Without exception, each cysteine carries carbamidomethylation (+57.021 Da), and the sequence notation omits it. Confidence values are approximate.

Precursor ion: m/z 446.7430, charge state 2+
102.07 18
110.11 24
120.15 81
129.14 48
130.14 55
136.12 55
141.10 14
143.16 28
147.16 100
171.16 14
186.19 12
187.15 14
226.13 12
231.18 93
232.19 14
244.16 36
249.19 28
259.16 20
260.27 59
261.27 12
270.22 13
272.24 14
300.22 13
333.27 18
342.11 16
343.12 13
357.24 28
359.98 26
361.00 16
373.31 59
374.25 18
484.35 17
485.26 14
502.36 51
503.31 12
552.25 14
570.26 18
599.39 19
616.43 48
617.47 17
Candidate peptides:
* EFNEIIK (near certain)
PTMs: none | Chemical formula: C41H65N9O13 | Calculated monoisotopic mass: 891.4702 Da | Cleavages seen: 5 of 6 | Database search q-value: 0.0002 | Protein's organism: Nitrosopumilus maritimus | Residues whose order the peaks leave open: E1-F2
Assigned peaks:
102.07 → a1
120.15 → imm. F
129.14 → y1-H2O
130.14 → y1-NH3
147.16 → y1
249.19 → a2
259.16 → b2-H2O
260.27 → y2
373.31 → y3
484.35 → y4-H2O
502.36 → y4
503.31 → y4 M+1
599.39 → y5-NH3
616.43 → y5
617.47 → y5 M+1

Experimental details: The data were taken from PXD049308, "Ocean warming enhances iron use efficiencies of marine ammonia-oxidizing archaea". The specimen is from Nitrosopumilus maritimus SCM1. Sample conditions: strain: SCM1; material: whole cells; medium: trace metal clean medium with 1 mM ammonia. Proteins were cut into peptides with trypsin. Spectra from Orbitrap Fusion. Low-resolution MS/MS; allow 0.5 m/z on fragment masses.